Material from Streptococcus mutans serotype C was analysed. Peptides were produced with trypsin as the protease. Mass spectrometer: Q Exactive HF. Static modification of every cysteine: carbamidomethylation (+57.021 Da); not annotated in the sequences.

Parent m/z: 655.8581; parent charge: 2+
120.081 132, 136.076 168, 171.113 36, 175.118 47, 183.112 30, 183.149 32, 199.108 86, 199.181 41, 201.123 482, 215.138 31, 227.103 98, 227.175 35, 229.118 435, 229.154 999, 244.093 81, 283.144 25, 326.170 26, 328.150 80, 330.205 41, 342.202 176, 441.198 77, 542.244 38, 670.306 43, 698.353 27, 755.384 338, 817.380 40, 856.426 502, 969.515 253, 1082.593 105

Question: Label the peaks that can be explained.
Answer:
ion	m/z
Imm-F	120.081
Imm-Y	136.076
y1+	175.118
int(IL-CO)	199.181
a2+	201.123
int(LT)	215.138
int(IL)	227.175
b2+	229.118
b3+	342.202
y5+	698.353
y6+	755.384
y7+	856.426
y8+	969.515
y9+	1082.593

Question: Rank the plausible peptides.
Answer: DILLTGFYNVR (0.99)

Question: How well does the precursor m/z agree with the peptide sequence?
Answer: By calculation the m/z is 655.8588, which means an error of -1.1 ppm.

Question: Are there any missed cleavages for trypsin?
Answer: None were missed.

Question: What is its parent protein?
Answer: CHAP domain-containing protein (IGS65_003310, A0AAX1K431), residues 22 to 32 (not unique: other genes encoding it, 1).